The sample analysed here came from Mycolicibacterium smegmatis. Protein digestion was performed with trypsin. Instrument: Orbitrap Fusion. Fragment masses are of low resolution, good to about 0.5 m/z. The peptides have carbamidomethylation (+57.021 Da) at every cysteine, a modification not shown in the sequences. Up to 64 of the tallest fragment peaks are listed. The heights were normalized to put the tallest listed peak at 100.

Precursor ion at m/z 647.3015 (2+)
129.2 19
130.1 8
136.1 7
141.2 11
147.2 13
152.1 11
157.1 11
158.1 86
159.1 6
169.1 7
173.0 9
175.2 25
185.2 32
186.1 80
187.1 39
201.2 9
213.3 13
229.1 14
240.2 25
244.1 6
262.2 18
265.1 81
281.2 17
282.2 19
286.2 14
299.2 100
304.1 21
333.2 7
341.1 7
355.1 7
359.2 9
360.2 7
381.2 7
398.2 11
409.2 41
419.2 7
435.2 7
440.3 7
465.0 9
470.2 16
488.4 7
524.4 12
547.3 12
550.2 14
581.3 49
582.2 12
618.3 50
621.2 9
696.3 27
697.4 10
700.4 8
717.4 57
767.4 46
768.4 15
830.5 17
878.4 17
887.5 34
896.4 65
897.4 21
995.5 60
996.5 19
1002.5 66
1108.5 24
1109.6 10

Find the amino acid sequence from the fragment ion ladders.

The precursor ion at m/z 647.3015 carries charge 2+, so its neutral mass is 1292.588 Da.

The y series is read from the C-terminus and starts from water plus a proton (19.018):
y1 147.2: +128.2 = K/Q
y2 262.2: +115.0 = D
y3 409.2: +147.0 = F
y4 524.4: +115.2 = D
y5 581.3: +56.9 = G
y6 696.3: +115.0 = D
y7 767.4: +71.1 = A
y8 896.4: +129.0 = E
y9 995.5: +99.1 = V
y10 1108.5: +113.0 = L/I
Taking the last y ion from MH+ leaves 185.1 = a mass that would fit A + N, or G + K/Q

b ions, from the N-terminus, starting at a proton (1.007):
b2 186.1: +185.1 = a mass that would fit A + N, or G + K/Q
b3 299.2: +113.1 = L/I
b4 398.2: +99.0 = V

These steps get as far as {185.1}LVEADGDFD(K/Q), leaving the gaps open. Read L as L or I.

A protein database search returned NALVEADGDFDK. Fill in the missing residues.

185.1 Da is NA, whose residues add up to 185.080.
The peptide's calculated mass is 1292.588 Da.

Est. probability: 0.99
What each peak is: 129.2 [y1-18]; 147.2 [y1]; 158.1 [a2]; 169.1 [b2-17]; 186.1 [b2]; 244.1 [y2-18]; 262.2 [y2]; 281.2 [b3-18]; 282.2 [b3-17]; 299.2 [b3]; 381.2 [b4-17]; 398.2 [b4]; 409.2 [y3]; 524.4 [y4]; 581.3 [y5]; 582.2 [y5+i]; 696.3 [y6]; 697.4 [y6+i]; 767.4 [y7]; 768.4 [y7+i]; 878.4 [y8-18]; 896.4 [y8]; 897.4 [y8+i]; 995.5 [y9]; 996.5 [y9+i]; 1108.5 [y10]; 1109.6 [y10+i]